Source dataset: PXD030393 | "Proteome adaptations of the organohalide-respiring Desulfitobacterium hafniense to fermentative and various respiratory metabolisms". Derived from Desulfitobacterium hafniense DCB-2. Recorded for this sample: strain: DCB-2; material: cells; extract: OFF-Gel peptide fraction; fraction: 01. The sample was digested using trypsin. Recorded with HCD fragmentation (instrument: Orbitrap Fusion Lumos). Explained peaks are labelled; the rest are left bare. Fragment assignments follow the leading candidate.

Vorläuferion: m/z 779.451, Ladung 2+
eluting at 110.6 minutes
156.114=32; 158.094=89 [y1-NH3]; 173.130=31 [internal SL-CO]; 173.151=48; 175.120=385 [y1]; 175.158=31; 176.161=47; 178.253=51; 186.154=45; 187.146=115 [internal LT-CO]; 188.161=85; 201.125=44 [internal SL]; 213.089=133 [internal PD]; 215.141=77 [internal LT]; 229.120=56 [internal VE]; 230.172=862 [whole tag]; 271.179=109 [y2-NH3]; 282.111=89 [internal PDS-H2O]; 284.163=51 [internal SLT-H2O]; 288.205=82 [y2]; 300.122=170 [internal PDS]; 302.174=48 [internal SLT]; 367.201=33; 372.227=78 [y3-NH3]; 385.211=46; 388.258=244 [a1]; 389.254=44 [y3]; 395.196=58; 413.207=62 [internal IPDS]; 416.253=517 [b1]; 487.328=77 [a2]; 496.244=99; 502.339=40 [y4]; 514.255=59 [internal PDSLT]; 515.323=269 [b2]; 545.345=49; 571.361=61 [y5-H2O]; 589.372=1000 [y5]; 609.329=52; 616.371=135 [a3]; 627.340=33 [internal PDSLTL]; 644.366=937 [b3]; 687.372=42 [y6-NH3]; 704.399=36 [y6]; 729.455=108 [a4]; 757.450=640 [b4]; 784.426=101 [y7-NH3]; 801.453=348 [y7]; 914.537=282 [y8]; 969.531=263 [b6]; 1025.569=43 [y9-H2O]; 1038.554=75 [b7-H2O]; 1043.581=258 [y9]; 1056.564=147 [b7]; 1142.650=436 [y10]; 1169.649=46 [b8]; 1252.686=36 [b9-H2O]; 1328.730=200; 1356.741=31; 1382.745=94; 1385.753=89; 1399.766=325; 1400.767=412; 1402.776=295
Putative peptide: [+229.1629]-WVEIPDSLTLR
Confidence: 99%
Close rivals: none in contention
Calculated mass: 1556.8765 Da
Explained intensity: 80%
Cleavages seen: 10 of 10
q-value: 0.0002
Protein match: Propeptide PepSY amd peptidase M4 (Dhaf_1316, B8G254)